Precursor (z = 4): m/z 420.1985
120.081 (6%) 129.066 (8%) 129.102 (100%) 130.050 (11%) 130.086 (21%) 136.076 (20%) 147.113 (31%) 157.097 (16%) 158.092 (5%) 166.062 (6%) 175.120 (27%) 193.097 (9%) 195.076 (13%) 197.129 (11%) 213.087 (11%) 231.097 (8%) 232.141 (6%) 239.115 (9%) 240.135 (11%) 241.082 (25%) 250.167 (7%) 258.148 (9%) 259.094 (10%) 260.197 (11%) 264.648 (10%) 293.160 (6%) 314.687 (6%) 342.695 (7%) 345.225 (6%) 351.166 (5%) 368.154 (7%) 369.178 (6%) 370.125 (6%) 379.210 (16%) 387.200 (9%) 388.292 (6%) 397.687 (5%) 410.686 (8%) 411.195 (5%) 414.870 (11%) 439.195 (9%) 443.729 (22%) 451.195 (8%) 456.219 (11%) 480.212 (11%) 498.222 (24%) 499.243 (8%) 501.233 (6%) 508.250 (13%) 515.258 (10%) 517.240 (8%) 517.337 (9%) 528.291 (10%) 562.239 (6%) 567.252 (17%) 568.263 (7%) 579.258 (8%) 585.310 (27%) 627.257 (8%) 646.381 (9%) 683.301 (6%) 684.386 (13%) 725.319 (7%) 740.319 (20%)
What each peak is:
147.113 y1
260.197 y2
388.292 y3
517.337 y4
646.381 y5
259.094 b2
129.102 y1-H2O
130.086 y1-NH3
250.167 y4-H2O^2
314.687 y5-H2O^2
379.210 y6-H2O^2
443.729 y7-H2O^2
508.250 y8-H2O^2
241.082 b2-H2O
369.178 b3-H2O
498.222 b4-H2O
627.257 b5-H2O
231.097 a2
Peptide call: EEKEEEEEEEKLK (99%)
PTMs: none
Chemical formula: C69H112N16O32
Precursor error: +1.2 ppm
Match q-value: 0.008
Neutral mass: 1676.765 Da
Stretches of unproven order: K3-E8

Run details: Single run from the rat cardiomyoblast cell line H9c2, labelled GA. Recorded for this sample: strain: H9c2. Digest: trypsin. Fragment ions were generated by HCD.